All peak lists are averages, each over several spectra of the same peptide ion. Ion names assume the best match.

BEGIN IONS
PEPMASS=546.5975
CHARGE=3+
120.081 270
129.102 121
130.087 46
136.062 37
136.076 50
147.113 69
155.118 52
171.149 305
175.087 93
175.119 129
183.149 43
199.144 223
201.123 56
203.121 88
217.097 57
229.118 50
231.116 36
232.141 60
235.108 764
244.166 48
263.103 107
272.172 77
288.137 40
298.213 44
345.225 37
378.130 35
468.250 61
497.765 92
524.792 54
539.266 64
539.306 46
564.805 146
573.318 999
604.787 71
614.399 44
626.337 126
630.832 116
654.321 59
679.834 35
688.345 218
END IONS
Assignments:
573.318: y9++
235.108: a2
120.081: F immonium
688.345: y11++
564.805: y9-NH3++
175.119: y1
630.832: y10++
263.103: b2
272.172: y2
468.250: y7++
524.792: y8++
378.130: b3
679.834: y11-NH3++
Candidate: DFDDPLNQQHRPR
Reliability: 99%
PTMs: none | Chemical formula: C69H104N24O23 | Matched intensity: 59% | Source protein: DNA-cytosine methyltransferase (dcm, P0AED9) | Location: 388-400 | Taxon: Escherichia coli

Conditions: Species: Escherichia coli. MS2 fragmentation method: HCD.